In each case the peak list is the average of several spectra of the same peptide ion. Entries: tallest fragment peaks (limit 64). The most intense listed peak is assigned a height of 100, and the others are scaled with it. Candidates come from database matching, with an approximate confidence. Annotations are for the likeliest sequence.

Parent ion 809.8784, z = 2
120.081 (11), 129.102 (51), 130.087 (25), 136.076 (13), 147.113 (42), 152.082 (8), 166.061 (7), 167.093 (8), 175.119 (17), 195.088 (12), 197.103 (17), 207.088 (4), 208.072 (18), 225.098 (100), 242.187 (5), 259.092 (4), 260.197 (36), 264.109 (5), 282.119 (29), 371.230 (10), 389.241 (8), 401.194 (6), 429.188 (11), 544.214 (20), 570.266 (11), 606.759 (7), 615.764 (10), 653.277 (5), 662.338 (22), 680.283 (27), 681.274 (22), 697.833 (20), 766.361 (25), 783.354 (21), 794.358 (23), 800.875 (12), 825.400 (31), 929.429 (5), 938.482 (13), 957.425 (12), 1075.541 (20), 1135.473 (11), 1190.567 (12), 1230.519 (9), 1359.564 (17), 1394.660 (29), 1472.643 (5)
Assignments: 120.081 F immonium, 129.102 y1-H2O+, 130.087 y1-NH3+, 136.076 Y immonium, 147.113 y1+, 167.093 internal HG-CO, 195.088 internal HG, 197.103 a2+, 207.088 b2-H2O+, 225.098 b2+, 242.187 y2-H2O+, 259.092 internal EE, 260.197 y2+, 264.109 b3-H2O+, 282.119 b3+, 371.230 y3-H2O+, 389.241 y3+, 401.194 a4+, 429.188 b4+, 544.214 b5+, 606.759 b11-H2O++, 615.764 b11++, 653.277 a6+, 662.338 y6+, 680.283 b12++, 681.274 b6+, 697.833 y12++, 766.361 y13++, 794.358 b7+, 800.875 p-H2O++, 825.400 y7+, 929.429 a8+, 938.482 y8+, 957.425 b8+, 1075.541 y9+, 1190.567 y10+, 1230.519 b11+, 1359.564 b12+, 1394.660 y12+, 1472.643 b13+
Top candidate: SHGFDHLYGSEELK
Probability: 0.99
Elemental formula: C72H103N19O24 | Backbone bonds with an ion: 11 of 13 | Protein: Phosphoglycerol transferase I (mdoB, P39401) | Protein's organism: Escherichia coli

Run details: The sample was prepared from Escherichia coli. The method of fragmentation was HCD.